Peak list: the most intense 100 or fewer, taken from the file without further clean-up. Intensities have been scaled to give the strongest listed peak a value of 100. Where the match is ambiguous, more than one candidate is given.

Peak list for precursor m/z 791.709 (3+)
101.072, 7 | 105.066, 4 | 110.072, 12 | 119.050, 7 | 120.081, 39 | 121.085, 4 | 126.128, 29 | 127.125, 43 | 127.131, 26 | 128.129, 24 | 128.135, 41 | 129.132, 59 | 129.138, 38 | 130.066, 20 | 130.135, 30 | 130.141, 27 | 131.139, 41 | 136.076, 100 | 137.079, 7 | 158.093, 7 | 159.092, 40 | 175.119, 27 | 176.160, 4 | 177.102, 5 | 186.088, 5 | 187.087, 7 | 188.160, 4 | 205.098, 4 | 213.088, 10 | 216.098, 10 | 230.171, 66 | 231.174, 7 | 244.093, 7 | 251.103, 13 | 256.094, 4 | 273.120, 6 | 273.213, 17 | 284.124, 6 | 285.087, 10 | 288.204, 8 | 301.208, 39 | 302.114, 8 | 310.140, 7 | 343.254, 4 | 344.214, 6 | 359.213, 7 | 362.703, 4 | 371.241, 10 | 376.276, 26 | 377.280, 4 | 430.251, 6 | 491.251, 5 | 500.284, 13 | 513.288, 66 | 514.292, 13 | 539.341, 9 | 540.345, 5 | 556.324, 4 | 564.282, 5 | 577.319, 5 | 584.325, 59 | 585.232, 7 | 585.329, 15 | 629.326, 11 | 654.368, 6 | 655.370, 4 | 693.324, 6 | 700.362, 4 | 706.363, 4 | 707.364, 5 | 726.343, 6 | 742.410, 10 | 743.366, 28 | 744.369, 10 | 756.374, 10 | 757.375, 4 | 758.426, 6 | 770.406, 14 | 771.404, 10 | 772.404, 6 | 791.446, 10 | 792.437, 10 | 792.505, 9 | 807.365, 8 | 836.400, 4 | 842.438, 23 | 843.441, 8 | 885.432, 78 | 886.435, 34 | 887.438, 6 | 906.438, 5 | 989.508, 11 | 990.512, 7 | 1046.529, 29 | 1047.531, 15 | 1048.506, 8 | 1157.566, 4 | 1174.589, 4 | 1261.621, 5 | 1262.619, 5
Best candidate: (+229.16)-APDAWDYSQGFVNEEM(+15.99)IR (99%)
Molecular formula: C102[13C]4H154N25[15N]O34S
Monoisotopic mass: 2372.0946 Da
Backbone bonds with an ion: 11 of 17
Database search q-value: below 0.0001
Protein match: NADH-cytochrome b5 reductase 3 (Cyb5r3, Q9DCN2)
Organism: Mus musculus
Residues the ladder does not order: P2-D3, Y7-F11, E15-M16
Assignments:
- y1, 175.12
- y2, 288.20
- y4, 564.28
- y5, 693.32
- y6, 807.37
- y7, 906.44
- b1, 301.21
- b3, 513.29
- b4, 584.33
- b5, 770.41
- b6, 885.43
- y1-NH3, 158.09
- y3-CH4SO, 371.24
- y4-CH4SO, 500.28
- y5-CH4SO, 629.33
- y6-CH4SO, 743.37
- y7-CH4SO, 842.44
- y8-CH4SO, 989.51
- y9-CH4SO, 1046.53
- y10-CH4SO, 1174.59
- y11-CH4SO, 1261.62
- a1, 273.21
- a5, 742.41
- GF-CO internal, 177.10
- QG internal, 186.09
- GF internal, 205.10
- PD internal, 213.09
- SQ internal, 216.10
- NE internal, 244.09
- YS internal, 251.10
- SQG internal, 273.12
- PDA internal, 284.12
- WD internal, 302.11
- PDAWD internal, 585.23
- immonium Q, 101.07
- immonium F, 120.08
- immonium Y, 136.08
- immonium W, 159.09
- tag ion, 230.17
- tag reporter, 126.13
- tag reporter, 127.13
- tag reporter, 127.13
- tag reporter, 128.13
- tag reporter, 128.14
- tag reporter, 129.13
- tag reporter, 129.14
- tag reporter, 130.14
- tag reporter, 130.14
- tag reporter, 131.14
- immonium F 13C, 121.09
- immonium Y 13C, 137.08
- tag ion 13C, 231.17
- b3 13C, 514.29
- b4 13C, 585.33
- y6-CH4SO 13C, 744.37
- b5 13C, 771.40
- b5 13C2, 772.40
- y7-CH4SO 13C, 843.44
- b6 13C, 886.44
- b6 13C2, 887.44
- y8-CH4SO 13C, 990.51
- y9-CH4SO 13C, 1047.53
- y11-CH4SO 13C, 1262.62

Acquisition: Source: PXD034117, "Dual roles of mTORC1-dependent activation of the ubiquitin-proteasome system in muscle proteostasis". The sample was obtained from Mus musculus. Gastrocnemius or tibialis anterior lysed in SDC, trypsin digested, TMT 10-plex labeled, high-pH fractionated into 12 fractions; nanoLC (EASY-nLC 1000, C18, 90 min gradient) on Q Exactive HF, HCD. Sample details: material: skeletal muscle. The proteins had been digested by trypsin. Recorded on Q Exactive HF.